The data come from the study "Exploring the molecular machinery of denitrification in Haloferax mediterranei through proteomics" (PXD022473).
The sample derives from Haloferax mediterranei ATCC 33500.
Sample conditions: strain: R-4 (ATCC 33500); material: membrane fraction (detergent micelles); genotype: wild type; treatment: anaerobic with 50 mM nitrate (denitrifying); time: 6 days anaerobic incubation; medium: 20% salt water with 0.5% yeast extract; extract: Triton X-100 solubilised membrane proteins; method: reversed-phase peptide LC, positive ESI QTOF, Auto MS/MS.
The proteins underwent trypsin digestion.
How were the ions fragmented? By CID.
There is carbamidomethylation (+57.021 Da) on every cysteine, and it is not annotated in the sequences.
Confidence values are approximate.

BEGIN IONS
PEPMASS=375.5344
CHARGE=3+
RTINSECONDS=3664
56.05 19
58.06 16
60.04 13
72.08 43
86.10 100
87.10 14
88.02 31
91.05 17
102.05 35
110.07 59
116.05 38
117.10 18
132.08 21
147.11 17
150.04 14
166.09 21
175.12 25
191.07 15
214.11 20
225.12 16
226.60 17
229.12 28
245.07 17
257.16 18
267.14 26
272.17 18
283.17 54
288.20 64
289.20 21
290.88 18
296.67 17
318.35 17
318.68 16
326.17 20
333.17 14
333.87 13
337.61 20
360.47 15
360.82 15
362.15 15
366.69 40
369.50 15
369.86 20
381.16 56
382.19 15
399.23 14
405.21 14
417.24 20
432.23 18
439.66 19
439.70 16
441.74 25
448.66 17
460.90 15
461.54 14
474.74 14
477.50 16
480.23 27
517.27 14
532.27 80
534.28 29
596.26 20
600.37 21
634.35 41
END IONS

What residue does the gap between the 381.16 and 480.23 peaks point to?
Gap: 99.07 | Match: valine (V) | Residue mass: 99.07

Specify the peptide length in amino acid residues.
9 amino acid residues.

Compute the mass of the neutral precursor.
From (m/z − 1.00728) × 3 we get 1123.581 Da.

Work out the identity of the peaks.
imm V 72.08
imm L/I 86.10
imm E 102.05
imm H 110.07
y1 175.12
y2 288.20
precursor-NH3+++ 369.86
b3 381.16
y3-H2O 399.23
y3 417.24
y7-H2O++ 432.23
b4 480.23
y4 532.27
y8++ 534.28

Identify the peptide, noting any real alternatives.
GWHVLDEIR
Est. probability: 99%

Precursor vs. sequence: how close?
The calculated value is m/z 375.5331, and the resulting error is +3.5 ppm.

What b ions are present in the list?
b3 and b4.

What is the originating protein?
Aldo/keto reductase (HFX_1006, I3R3B4), residues 261 to 269.

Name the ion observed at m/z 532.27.
Peak at m/z 532.27, assigned y4: the last 4 residues (DEIR), charge 1+.